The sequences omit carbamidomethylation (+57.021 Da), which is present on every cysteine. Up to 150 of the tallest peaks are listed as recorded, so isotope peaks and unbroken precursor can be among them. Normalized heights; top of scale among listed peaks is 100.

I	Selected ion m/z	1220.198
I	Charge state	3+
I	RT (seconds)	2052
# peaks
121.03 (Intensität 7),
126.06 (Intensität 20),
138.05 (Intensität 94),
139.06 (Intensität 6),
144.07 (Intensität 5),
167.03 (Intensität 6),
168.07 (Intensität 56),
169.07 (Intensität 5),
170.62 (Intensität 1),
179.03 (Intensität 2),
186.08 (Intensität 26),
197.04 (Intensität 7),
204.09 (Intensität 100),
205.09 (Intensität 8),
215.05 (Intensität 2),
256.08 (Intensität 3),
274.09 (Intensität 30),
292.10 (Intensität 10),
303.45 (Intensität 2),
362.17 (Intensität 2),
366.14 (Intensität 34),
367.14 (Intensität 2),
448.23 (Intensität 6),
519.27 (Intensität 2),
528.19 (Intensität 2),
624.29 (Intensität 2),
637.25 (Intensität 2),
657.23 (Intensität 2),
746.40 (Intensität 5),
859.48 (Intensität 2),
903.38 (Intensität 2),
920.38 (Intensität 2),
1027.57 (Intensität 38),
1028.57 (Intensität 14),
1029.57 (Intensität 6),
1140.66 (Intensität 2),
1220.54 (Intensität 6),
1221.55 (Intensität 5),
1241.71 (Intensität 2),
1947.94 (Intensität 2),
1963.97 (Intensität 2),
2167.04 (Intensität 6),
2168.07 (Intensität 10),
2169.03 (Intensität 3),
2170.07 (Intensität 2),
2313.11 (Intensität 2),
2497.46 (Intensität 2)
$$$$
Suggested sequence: DFVN(HexNAc3Hex4Fuc1NeuAc1)CSTLPALNLASWR
How sure: highly likely
Close rivals: none close
Intensity explained: 85%
Bond coverage: 8 of 16
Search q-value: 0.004
Protein's organism: Homo sapiens
Neutral mass: 3657.572 Da
Order not shown by the fragments: D1-V3, N4-S6, P9-A10, N12-L13, S15-R17
Fragment matches: y3 448.23, y4 519.27, y6 746.40, y7 859.48, y9 1027.57, y10 1140.66, y11 1241.71, b3 362.17, b8-NH3 920.38, oxonium HexNAc fragment 138.05, oxonium HexNAc fragment 144.07, oxonium HexNAc-2H2O 168.07, oxonium HexNAc-H2O 186.08, oxonium HexNAc 204.09, oxonium NeuAc-H2O 274.09, oxonium NeuAc 292.10, oxonium HexHexNAc 366.14, oxonium Hex2HexNAc 528.19, oxonium HexHexNAcNeuAc 657.23, Y0 1963.97, Y1 2167.04, Y1+Fuc 2313.11, oxonium HexNAc fragment 13C 139.06, oxonium HexNAc-2H2O 13C 169.07, oxonium HexNAc 13C 205.09, oxonium HexHexNAc 13C 367.14, y9 13C 1028.57, y9 13C2 1029.57

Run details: Sample: Homo sapiens. Proteins were subjected to digestion with trypsin. The instrument used was Q Exactive HF.